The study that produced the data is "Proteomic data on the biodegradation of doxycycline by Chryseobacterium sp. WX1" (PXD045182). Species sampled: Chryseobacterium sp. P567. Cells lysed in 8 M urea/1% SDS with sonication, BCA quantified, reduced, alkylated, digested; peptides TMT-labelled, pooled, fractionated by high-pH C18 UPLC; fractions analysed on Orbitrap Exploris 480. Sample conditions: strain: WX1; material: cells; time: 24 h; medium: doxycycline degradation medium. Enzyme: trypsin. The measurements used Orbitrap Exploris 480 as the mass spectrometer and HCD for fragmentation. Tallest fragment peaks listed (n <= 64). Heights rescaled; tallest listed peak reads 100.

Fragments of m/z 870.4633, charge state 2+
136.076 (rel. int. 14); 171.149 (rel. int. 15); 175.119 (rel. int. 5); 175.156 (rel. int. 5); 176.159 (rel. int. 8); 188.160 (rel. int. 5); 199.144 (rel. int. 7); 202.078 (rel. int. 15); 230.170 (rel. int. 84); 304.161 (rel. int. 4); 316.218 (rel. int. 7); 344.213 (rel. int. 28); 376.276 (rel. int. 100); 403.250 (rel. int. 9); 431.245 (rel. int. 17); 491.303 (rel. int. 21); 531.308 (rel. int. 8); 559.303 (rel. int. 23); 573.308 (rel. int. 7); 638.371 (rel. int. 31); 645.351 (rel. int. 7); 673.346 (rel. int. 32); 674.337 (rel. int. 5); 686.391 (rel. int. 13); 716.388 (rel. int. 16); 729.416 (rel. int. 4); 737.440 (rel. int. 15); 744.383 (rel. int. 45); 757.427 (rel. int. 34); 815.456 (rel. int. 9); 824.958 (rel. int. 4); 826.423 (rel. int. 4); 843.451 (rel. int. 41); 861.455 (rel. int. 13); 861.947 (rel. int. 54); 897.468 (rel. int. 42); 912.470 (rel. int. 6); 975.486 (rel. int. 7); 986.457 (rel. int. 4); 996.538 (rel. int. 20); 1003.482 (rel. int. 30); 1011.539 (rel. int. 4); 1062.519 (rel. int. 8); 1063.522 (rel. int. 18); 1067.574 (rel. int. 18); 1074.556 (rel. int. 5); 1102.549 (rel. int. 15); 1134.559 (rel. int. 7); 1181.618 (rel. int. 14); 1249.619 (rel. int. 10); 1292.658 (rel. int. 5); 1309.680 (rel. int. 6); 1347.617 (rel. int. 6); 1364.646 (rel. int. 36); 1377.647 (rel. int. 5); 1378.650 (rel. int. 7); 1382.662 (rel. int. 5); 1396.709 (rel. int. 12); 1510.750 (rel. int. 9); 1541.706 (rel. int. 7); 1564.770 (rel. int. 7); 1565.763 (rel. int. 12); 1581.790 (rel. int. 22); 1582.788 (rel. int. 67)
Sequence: (tmt)-NSQNAVC(cam)VFDK(tmt)
Estimated confidence: very strong
Calculated mass: 1738.9078 Da; Error: +2.4 ppm; Intensity explained: 71%; Cleavages seen: 10 of 10; Measured neutral mass: 1738.912 Da; Residues the ladder does not order: none
Peak assignments: 376.276 y(1); 230.170 tag ion; 861.947 p-NH3++; 744.383 b(5); 897.468 y(5); 843.451 b(6); 1364.646 b(10); 673.346 b(4); 638.371 y(3); 1003.482 b(7); 344.213 b(1); 559.303 b(3); 491.303 y(2); 996.538 y(6); 1067.574 y(7); 431.245 b(2); 716.388 a(5); 737.440 y(4); 1102.549 b(8); 1181.618 y(8); 861.455 p-H2O++; 1396.709 y(10); 1249.619 b(9); 403.250 a(2); 815.456 a(6); 531.308 a(3); 316.218 a(1); 645.351 a(4); 975.486 a(7); 1309.680 y(9); 1347.617 b(10)-NH3; 1074.556 a(8); 1292.658 y(9)-NH3; 986.457 b(7)-NH3; 826.423 b(6)-NH3